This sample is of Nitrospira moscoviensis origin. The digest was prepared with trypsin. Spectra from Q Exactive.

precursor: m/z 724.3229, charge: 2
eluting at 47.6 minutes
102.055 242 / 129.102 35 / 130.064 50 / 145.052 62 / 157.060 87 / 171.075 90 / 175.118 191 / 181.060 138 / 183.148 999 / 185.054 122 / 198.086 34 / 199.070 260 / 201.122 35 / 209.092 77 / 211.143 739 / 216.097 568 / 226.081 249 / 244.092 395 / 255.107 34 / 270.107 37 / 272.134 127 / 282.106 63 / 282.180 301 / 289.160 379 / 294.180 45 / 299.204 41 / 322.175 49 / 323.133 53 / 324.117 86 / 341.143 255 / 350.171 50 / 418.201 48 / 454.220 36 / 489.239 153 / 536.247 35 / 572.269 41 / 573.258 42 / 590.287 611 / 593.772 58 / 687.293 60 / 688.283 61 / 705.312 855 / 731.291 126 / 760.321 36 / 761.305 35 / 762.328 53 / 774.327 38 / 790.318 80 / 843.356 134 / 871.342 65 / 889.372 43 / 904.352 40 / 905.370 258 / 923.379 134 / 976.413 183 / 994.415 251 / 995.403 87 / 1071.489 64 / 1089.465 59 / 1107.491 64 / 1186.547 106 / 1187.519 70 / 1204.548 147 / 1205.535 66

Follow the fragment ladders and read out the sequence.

Precursor neutral mass is 1446.631 Da (m/z 724.3229, charge state 2+).

Stepping through the y ions from the C-terminus, beginning from water plus a proton (19.018):
y1 175.118: +156.100 = R
y2 289.160: +114.042 = N
y3 418.201: +129.041 = E
y4 489.239: +71.038 = A
y5 590.287: +101.048 = T
y6 705.312: +115.025 = D
y? 923.379: +218.067 = possibly A + M(+15.99), or M + S
y? 994.415: +71.036 = A
y? 1107.491: +113.076 = L/I
y? 1204.548: +97.057 = P
Remainder from the last y ion to MH+: 243.09 = possibly D + Q, or E + N, or G + W

Series: b; read from: N-terminus; start: a proton (1.007):
b2 244.092: +243.085 = possibly D + Q, or E + N, or G + W
b3 341.143: +97.051 = P

Result: [gap 243.085]PLA[gap 218.067]DTAENR, incomplete where a mass is shown. L is written for L/I.

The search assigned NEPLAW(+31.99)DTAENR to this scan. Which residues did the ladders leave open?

243.085: NE, 243.086 by calculation
218.067: W(+31.99), 218.069 by calculation
Total: 1446.638 Da calculated, 1446.631 Da from the precursor.

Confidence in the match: highly likely, 90%
Fragment matches:
int. PL-CO	183.148
y6	705.312
int. PL	211.143
y5	590.287
a2	216.097
b2	244.092
y2	289.160
int. PLA	282.180
y7-H2O	905.370
b3	341.143
y8	994.415
b2-H2O	226.081
imm(E)	102.055
y1	175.118
y8-H2O	976.413
y4	489.239
y10	1204.548
y7	923.379
y2-NH3	272.134
y10-H2O	1186.547
b3-NH3	324.117
y10-NH3	1187.519
y9	1107.491
y6-NH3	688.283
y10-H2O++	593.772
b3-H2O	323.133
y3	418.201
y5-NH3	573.258
y5-H2O	572.269